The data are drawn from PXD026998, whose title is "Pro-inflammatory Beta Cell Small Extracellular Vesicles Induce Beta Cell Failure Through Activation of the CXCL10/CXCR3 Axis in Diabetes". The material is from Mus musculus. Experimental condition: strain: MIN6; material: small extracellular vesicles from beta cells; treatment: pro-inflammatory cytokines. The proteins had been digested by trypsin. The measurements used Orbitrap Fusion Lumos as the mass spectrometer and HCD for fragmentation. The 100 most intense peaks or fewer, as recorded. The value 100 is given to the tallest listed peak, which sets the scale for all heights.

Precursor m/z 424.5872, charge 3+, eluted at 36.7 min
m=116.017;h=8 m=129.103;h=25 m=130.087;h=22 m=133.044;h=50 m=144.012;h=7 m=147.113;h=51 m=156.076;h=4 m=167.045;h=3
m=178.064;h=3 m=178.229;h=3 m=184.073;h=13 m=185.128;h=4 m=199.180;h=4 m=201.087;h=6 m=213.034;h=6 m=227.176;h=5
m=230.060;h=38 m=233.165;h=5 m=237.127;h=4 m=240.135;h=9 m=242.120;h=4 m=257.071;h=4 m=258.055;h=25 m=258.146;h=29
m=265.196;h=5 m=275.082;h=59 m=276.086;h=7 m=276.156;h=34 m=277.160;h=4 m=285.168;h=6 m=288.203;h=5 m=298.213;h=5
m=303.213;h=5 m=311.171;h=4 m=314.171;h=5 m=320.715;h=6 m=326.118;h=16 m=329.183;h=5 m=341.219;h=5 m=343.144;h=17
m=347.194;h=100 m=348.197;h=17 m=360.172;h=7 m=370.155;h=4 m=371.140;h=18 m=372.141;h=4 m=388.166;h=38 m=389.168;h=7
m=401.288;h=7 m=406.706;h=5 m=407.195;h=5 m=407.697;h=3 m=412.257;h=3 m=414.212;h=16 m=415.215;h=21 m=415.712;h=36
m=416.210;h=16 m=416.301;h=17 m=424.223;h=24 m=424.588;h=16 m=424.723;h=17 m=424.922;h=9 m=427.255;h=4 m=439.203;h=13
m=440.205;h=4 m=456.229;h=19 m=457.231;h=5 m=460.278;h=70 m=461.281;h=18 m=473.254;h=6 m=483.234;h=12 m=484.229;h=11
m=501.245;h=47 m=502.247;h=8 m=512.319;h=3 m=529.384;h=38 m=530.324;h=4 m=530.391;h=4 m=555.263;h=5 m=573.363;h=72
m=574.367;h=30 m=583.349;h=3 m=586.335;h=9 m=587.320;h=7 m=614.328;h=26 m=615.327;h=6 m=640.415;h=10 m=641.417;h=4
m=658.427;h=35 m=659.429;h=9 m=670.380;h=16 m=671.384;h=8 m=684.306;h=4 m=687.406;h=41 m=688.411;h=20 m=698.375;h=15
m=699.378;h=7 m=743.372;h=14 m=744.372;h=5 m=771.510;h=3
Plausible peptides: {"RQESLELIRK": "99%"}
Precursor error: +3.2 ppm
Matched intensity: 27%
Bond coverage: 8 of 9
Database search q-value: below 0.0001
Protein: Complement C3 (C3, Q2UVX4)
Organism: Bos taurus
Neutral mass: 1270.740 Da
Peak labels: 147.113 is y1 +K; 303.213 is y2 +R; 416.301 is y3 +I; 529.384 is y4 +L; 265.196 is y4(2+); 658.427 is y5 +E; 771.510 is y6 +L; 285.168 is b2 +RQ; 414.212 is b3 +E; 501.245 is b4 +S; 614.328 is b5 +L; 743.372 is b6 +E; 129.103 is y1-18; 130.087 is y1-17; 640.415 is y5-18; 320.715 is y5-18(2+); 483.234 is b4-18; 242.120 is b4-18(2+); 586.335 is a5; 424.588 is prec(3+); 512.319 is int(ELIR); 424.922 is prec(3+)+i; 502.247 is b4+i; 530.391 is y4+i; 615.327 is b5+i; 641.417 is y5-18+i; 659.429 is y5+i; 744.372 is b6+i
Apparently also in the isolation window: C[+57.0215]NLLAEK (2+, m/z 424.22): 275.082 is b2; 276.156 is y2; 347.194 is y3; 388.166 is b3; 460.278 is y4; 573.363 is y5; 687.406 is y6